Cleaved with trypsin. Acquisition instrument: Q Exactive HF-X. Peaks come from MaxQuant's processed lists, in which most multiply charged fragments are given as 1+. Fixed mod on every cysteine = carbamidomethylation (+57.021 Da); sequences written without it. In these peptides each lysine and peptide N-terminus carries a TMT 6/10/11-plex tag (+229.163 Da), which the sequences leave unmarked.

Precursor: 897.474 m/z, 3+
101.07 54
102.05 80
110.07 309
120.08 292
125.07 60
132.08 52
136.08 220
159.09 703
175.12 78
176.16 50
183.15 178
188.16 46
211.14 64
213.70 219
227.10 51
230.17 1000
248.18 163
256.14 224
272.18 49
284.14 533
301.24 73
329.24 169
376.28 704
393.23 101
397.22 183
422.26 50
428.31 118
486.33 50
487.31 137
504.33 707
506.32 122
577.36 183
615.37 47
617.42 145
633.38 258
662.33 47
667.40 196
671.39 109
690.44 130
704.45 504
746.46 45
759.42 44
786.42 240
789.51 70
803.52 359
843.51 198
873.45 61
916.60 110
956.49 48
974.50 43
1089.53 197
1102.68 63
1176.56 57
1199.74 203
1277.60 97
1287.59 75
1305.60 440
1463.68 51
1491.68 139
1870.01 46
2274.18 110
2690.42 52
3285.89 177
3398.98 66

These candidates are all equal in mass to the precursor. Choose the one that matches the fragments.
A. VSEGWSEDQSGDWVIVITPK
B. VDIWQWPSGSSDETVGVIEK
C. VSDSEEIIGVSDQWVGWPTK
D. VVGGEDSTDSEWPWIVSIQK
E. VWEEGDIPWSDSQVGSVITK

The answer is D, VVGGEDSTDSEWPWIVSIQK.

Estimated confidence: 99%
Ions assigned:
| m/z | ion |
|---|---|
| 376.28 | y1 |
| 504.33 | y2 |
| 617.42 | y3 |
| 704.45 | y4 |
| 803.52 | y5 |
| 916.60 | y6 |
| 1102.68 | y7 |
| 1199.74 | y8 |
| 329.24 | b1 |
| 428.31 | b2 |
| 671.39 | b5 |
| 786.42 | b6 |
| 873.45 | b7 |
| 974.50 | b8 |
| 1089.53 | b9 |
| 1176.56 | b10 |
| 1305.60 | b11 |
| 1491.68 | b12 |
| 486.33 | y2-H2O |
| 487.31 | y2-NH3 |
| 956.49 | b8-H2O |
| 1287.59 | b11-H2O |
| 301.24 | a1 |
| 1277.60 | a11 |
| 1463.68 | a12 |
| 2690.42 | parent |
| 256.14 | internal WP-CO |
| 284.14 | internal WP |
| 397.22 | internal PWI |
| 101.07 | immonium Q |
| 102.05 | immonium E |
| 159.09 | immonium W |
| 230.17 | intact tag |